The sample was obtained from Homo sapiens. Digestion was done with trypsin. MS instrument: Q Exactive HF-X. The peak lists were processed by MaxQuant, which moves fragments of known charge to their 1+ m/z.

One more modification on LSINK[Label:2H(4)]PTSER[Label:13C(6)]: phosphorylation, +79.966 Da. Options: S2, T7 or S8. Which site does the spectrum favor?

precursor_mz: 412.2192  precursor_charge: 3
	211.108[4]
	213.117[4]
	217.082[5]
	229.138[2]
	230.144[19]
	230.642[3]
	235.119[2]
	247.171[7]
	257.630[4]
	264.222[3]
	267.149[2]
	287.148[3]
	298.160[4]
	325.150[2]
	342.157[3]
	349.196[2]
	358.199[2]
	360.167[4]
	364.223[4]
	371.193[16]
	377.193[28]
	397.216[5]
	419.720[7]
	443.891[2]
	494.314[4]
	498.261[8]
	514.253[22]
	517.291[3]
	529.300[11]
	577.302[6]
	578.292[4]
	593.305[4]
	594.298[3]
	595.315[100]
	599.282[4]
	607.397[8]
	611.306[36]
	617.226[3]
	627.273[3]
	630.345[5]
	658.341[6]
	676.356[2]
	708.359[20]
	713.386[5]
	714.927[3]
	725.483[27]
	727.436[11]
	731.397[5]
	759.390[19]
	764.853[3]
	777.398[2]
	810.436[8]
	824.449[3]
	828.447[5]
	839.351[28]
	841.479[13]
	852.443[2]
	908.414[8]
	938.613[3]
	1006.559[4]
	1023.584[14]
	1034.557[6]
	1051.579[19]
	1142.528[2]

The modification sits at S2, so the peptide is LS[Phospho]INK[Label:2H(4)]PTSER[Label:13C(6)]. Modification at S2 explains y5 at 595.315, y6 at 727.436 and y7 at 841.479; modification at T7 does not. The site that agrees with y5 at 595.315, y6 at 727.436 and y7 at 841.479 is S2 and not S8.

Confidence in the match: very strong
Marked peaks:
397.216	y3
498.261	y4
595.315	y5
298.160	y5^2
727.436	y6
364.223	y6^2
841.479	y7
419.720	b7^2
577.302	y5-H2O
578.292	y5-NH3
824.449	y7-NH3
1023.584	y9-H3PO4